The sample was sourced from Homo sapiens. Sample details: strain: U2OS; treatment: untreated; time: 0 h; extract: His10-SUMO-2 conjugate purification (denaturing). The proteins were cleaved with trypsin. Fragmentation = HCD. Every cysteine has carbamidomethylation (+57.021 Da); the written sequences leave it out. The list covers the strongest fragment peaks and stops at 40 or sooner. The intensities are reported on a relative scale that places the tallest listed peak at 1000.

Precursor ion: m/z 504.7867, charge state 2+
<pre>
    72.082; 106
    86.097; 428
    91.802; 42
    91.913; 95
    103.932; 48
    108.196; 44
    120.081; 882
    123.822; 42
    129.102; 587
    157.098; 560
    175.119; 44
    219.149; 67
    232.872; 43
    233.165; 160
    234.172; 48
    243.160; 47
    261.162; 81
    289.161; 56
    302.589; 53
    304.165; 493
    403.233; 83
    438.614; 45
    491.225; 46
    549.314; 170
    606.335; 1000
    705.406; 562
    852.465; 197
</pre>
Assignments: {"imm V": 72.082, "imm L/I": 86.097, "imm F": 120.081, "a1+": 129.102, "b1+": 157.098, "y1+": 175.119, "y2+": 289.161, "b2+": 304.165, "b3+": 403.233, "y4+": 549.314, "y5+": 606.335, "y6+": 705.406, "y7+": 852.465}
ID: [Carbamyl]-LFVGFLNR
Estimated confidence: 99%
Mods: carbamylation on the N-terminus; Formula: C48H73N13O11; Theoretical neutral mass: 1007.5553 Da; Bonds covered: 6 of 7; Protein match: Sphingomyelin phosphodiesterase 4 (SMPD4, Q9NXE4); Position in protein: 483-490; Neutral mass: 1007.559 Da; Order not shown by the fragments: F5-L6